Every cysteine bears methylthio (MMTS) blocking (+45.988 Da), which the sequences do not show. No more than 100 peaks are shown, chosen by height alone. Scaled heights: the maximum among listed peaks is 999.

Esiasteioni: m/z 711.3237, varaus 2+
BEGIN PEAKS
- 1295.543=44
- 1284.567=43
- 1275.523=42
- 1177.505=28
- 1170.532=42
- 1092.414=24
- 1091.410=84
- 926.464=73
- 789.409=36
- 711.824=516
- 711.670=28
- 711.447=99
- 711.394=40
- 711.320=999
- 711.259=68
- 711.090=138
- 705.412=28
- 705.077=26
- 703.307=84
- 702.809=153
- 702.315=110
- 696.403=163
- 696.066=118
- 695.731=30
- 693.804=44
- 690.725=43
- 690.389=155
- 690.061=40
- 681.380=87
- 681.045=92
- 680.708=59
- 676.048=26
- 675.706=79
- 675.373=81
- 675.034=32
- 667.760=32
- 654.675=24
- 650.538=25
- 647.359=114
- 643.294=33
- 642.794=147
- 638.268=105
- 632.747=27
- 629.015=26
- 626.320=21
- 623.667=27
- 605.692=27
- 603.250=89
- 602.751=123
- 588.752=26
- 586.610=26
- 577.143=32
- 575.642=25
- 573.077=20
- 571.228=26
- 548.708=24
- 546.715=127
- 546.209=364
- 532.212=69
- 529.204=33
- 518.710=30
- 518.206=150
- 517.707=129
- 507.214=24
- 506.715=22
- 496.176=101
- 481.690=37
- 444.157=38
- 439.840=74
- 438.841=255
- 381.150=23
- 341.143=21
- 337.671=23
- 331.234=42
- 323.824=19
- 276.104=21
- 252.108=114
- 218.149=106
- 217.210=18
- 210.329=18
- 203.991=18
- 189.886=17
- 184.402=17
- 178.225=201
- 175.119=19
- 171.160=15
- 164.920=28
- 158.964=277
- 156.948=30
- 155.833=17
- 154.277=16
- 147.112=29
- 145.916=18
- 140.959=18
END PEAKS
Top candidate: HNEDHTNNELAK
Estimated confidence: almost certain, 99%
Elemental formula: C57H88N20O23; Calculated monoisotopic mass: 1420.6331 Da; Bonds covered: 9 of 11; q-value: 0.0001; Species: Mus musculus; Precursor neutral mass: 1420.633 Da
Annotation: 711.320 prec^2, 546.209 b9^2, 702.809 prec-NH3^2, 642.794 y11^2, 546.715 b9^2 13C, 602.751 b10^2, 252.108 b2, 702.315 prec-H2O^2, 218.149 y2, 638.268 b11^2, 496.176 b4, 603.250 b10^2 13C, 1091.410 b9, 703.307 prec-NH3^2 13C, 926.464 y8, 1284.567 y11, 1170.532 y10, 1275.523 b11, 331.234 y3, 481.690 b8^2, 789.409 y7, 643.294 y11^2 13C, 147.112 y1, 1092.414 b9 13C, 381.150 b3

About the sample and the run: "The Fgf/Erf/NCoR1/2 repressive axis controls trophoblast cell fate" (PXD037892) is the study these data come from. Species: Mus musculus. Sample conditions: strain: TSGFP trophoblast stem cell line; material: trophoblast stem cells; genotype: Tbl1x-3xFlag overexpression; treatment: PD0325901; dose: 3 µM; extract: anti-FLAG co-immunoprecipitation of nuclear extract, on-bead digest; method: Orbitrap Fusion Lumos. Digestion protease: trypsin. Fragmentation: HCD.